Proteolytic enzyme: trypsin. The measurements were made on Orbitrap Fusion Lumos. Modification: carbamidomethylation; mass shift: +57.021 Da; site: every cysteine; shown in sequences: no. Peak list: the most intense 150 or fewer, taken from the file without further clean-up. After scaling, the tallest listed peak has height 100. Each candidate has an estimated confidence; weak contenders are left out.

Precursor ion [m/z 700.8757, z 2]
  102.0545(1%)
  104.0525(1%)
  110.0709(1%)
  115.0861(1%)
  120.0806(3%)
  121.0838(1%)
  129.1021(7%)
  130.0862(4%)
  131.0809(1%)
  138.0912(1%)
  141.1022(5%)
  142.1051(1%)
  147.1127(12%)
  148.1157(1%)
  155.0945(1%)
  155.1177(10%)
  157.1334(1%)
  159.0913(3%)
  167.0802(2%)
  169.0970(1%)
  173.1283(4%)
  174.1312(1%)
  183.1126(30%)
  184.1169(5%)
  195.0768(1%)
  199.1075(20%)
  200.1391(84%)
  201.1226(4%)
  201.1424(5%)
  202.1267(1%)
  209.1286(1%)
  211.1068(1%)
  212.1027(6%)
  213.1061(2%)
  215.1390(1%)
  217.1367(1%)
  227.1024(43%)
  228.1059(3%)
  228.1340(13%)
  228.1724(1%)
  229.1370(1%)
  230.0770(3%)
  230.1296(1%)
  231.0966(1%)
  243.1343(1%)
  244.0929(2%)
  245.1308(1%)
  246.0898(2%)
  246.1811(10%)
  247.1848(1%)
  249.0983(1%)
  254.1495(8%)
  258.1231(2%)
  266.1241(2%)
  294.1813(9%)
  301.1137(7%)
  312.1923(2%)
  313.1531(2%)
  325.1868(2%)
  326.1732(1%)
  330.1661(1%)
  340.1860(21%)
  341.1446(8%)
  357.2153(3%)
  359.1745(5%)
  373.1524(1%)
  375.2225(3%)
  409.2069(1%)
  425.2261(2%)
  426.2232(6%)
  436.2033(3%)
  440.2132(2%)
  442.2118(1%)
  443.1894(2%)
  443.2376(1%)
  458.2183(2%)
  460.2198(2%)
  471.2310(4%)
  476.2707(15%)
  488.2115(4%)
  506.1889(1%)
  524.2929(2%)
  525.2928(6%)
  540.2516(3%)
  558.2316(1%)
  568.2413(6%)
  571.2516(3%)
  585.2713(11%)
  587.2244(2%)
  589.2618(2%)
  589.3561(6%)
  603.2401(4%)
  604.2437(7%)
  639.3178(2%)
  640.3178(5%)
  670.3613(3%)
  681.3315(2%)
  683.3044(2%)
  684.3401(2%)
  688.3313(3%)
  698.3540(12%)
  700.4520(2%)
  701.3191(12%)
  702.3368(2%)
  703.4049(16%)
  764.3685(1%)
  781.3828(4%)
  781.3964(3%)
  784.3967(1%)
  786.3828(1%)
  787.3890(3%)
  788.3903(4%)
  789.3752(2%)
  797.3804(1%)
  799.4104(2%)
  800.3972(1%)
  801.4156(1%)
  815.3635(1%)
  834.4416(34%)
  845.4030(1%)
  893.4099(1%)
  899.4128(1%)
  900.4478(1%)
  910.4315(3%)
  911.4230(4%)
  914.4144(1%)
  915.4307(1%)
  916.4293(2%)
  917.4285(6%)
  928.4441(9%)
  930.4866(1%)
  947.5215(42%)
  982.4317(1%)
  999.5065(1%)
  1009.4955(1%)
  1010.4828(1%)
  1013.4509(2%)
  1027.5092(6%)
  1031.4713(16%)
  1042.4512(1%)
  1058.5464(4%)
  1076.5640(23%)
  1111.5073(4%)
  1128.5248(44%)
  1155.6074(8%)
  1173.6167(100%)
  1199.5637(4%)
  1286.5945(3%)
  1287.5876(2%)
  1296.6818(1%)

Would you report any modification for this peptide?
No, none to report.

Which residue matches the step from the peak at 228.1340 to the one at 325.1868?
Taking the difference yields 97.0528, in agreement with proline (P), residue mass 97.0528.

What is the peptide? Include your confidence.
NLPEIMNITEVK, probability 99%

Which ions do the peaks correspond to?
y1 = 147.1127; y2 = 246.1811; y3 = 375.2225; y4 = 476.2707; y5 = 589.3561; y6 = 703.4049; y7 = 834.4416; y8 = 947.5215; y9 = 1076.5640; y10 = 1173.6167; b2 = 228.1340; b3 = 325.1868; b6 = 698.3540; y1-H2O = 129.1021; y1-NH3 = 130.0862; y2-H2O = 228.1724; y3-H2O = 357.2153; y7-NH3++ = 409.2069; y9-H2O = 1058.5464; y10-H2O = 1155.6074; b2-NH3 = 211.1068; b6-NH3 = 681.3315; b9-NH3 = 1009.4955; a2 = 200.1391; a6 = 670.3613; PE-CO internal = 199.1075; IT internal = 215.1390; IM-CO internal = 217.1367; PE internal = 227.1024; TE internal = 231.0966; EI internal = 243.1343; IM internal = 245.1308; MN internal = 246.0898; TEV internal = 330.1661; LPE internal = 340.1860; IMN internal = 359.1745; MNIT internal = 460.2198; PEIMN internal = 585.2713; E immonium = 102.0545; M immonium = 104.0525; y1 iso1 = 148.1157; a2 iso1 = 201.1424; PE internal iso1 = 228.1059; b2 iso1 = 229.1370; y2 iso1 = 247.1848